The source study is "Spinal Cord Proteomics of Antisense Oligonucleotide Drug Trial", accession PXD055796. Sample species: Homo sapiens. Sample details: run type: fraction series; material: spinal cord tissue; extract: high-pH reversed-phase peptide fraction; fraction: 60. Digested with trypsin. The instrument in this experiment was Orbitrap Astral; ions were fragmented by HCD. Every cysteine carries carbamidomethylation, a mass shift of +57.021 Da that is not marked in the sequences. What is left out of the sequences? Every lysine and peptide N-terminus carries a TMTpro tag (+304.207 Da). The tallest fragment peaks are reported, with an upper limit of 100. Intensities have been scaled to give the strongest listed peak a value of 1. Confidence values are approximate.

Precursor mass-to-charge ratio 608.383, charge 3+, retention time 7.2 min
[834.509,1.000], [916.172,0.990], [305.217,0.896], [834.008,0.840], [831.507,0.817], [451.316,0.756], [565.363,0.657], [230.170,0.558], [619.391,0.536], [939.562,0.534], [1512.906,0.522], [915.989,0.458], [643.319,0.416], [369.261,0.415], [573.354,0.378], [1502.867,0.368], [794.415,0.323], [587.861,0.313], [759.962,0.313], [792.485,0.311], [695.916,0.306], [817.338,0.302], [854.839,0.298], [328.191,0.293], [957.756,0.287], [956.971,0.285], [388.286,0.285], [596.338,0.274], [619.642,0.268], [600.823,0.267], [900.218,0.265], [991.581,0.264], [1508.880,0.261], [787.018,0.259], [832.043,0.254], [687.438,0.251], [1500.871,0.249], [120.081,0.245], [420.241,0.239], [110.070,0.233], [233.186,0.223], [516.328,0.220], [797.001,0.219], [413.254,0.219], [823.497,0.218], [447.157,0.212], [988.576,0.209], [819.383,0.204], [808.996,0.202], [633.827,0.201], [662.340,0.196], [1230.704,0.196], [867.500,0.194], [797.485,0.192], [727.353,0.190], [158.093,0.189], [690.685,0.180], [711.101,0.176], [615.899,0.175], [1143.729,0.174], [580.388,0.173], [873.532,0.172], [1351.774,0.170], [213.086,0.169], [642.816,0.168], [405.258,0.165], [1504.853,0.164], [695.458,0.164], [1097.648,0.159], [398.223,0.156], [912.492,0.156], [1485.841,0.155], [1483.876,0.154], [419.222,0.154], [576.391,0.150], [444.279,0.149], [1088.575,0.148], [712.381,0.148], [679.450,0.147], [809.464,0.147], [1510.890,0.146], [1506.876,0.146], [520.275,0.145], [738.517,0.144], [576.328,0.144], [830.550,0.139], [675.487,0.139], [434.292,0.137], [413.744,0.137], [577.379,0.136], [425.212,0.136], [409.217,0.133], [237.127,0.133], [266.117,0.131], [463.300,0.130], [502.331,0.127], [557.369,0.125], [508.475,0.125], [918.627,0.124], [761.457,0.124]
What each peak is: 120.081 Imm-F, 369.261 b_1^2, 434.292 y_1-NH3, 451.316 y_1, 516.328 b_3^2, 565.363 y_2, 573.354 b_4^2, 792.485 y_4, 939.562 y_5
Putative peptide: KFFNLNK [0.90]
Modifications: only the fixed ones | Molecular formula: C68[13C]21H142N14[15N]6O19 | Calculated mass: 1822.1287 Da | Share of listed intensity explained: 14% | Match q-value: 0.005 | Neutral mass: 1822.127 Da | Residues whose order the peaks leave open: none